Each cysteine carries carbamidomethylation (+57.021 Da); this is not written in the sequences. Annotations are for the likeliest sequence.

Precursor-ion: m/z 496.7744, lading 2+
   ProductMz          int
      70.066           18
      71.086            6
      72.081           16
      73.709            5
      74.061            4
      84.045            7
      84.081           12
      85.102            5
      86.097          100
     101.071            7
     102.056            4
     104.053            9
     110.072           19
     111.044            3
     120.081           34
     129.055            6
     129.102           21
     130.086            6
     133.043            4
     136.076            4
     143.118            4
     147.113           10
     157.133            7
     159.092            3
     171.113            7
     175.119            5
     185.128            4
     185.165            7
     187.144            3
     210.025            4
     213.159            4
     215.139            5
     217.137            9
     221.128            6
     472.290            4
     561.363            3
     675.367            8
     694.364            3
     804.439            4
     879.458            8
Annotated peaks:
mz,ion
147.113,y1 +K
675.367,y6
879.458,y8 +GF
171.113,b2 +LG
129.102,y1-H2O
130.086,y1-NH3
804.439,y7-H2O
143.118,a2
157.133,internal AI-CO
185.128,internal AI
84.045,imm. E-H2O
84.081,imm. K-NH3
86.097,imm. L/I
101.071,imm. Q
102.056,imm. E
120.081,imm. F
Best candidate: LGFSQEAIK
Confidence in the match: moderate, 80%
Next best: LGFASLQEK (very weak, 15%)
Neutral mass: 991.534 Da

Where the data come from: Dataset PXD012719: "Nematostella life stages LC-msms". Taxonomy: Nematostella vectensis. The enzyme used for digestion was trypsin. Spectra from Q Exactive. The peak lists were processed by MaxQuant, which moves fragments of known charge to their 1+ m/z.